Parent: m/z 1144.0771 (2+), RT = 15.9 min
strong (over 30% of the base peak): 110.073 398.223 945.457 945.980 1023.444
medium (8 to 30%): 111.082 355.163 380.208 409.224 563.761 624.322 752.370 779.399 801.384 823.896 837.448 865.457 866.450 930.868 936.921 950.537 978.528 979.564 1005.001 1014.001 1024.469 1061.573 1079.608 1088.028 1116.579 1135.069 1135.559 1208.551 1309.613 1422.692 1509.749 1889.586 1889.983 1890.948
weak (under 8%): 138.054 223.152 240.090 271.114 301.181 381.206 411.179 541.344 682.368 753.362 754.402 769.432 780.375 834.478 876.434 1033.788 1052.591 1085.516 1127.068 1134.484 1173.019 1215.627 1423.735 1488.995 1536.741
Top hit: LFHPEQLITGKEDAANNYAR, probability 99%
Monoisotopic mass: 2286.1393 Da; Mass error: +0.2 ppm; Bonds covered: 10 of 19; Order not fixed by the main ion series: L1-F2, P4-E5, G10-K11, E12-D13, A14-N17, Y18-R20
Fragment assignments: 110.073 (immonium H), 355.163 (internal PEQ), 380.208 (b3-18), 381.206 (b3-18 13C), 398.223 (b3), 409.224 (y3), 624.322 (b5), 682.368 (internal PEQLIT), 752.370 (b6), 753.362 (b6 13C), 779.399 (y7), 823.896 (y15-17(2+)), 865.457 (b7), 866.450 (b7 13C), 936.921 (y17-17(2+)), 945.457 (y17(2+)), 950.537 (a8), 978.528 (b8), 1005.001 (y18-18(2+)), 1014.001 (y18(2+)), 1023.444 (y9), 1061.573 (b9-18), 1079.608 (b9), 1134.484 (y10-17), 1135.069 (precursor-18(2+)), 1135.559 (precursor-17(2+)), 1208.551 (y11), 1309.613 (y12), 1422.692 (y13), 1889.983 (y17)

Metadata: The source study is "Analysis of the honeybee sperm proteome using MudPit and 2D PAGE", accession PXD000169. The sample analysed here came from Apis mellifera. The study catalogues the proteins of honeybee sperm. Sperm was separated from seminal fluid of pooled ejaculates from sexually mature males and analysed by 2D PAGE with LC-MS of spots and by gel-free MudPIT. Semen from mature males pooled, sperm pelleted by repeated centrifugation in Hayes solution; trypsin digestion; MudPIT: strong cation exchange then C18 reverse-phase HPLC on Agilent QTOF; 2D PAGE spots on C18 with Agilent ion trap. Sample details: material: sperm; time: adult male, 2-3 weeks after emergence; method: MudPIT, strong cation exchange then C18, Agilent QTOF. Protease used: trypsin.